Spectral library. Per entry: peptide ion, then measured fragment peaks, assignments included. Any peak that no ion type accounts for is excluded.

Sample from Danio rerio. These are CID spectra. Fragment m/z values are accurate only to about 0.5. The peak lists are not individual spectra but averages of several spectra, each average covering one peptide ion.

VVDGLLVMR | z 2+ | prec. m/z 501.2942
175.2 7 y1
199.0 16 b2
306.2 25 y2
314.2 9 b3
405.2 41 y3
406.2 12 y3 iso1
451.8 7 y8^2+
466.4 6 b5-H2O
484.4 23 b5
485.4 9 b5 iso1
492.4 18 parent-H2O^2+
518.4 54 y4
519.4 19 y4 iso1
579.4 6 b6-H2O
597.4 25 b6
598.4 11 b6 iso1
631.4 6 y5
688.4 14 y6
689.4 7 y6 iso1
696.4 15 b7
697.4 8 b7 iso1
803.6 100 y7
804.6 42 y7 iso1
827.4 7 b8
Est. probability: 0.99

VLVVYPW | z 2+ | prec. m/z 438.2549
204.8 8 y1
302.0 93 y2
312.0 20 b3
411.2 58 b4
412.2 13 b4 iso1
429.4 24 parent-H2O^2+
465.2 100 y3
466.2 31 y3 iso1
564.2 12 y4
574.2 48 b5
645.2 7 y5-H2O
663.2 36 y5
671.4 28 b6
Est. probability: 0.95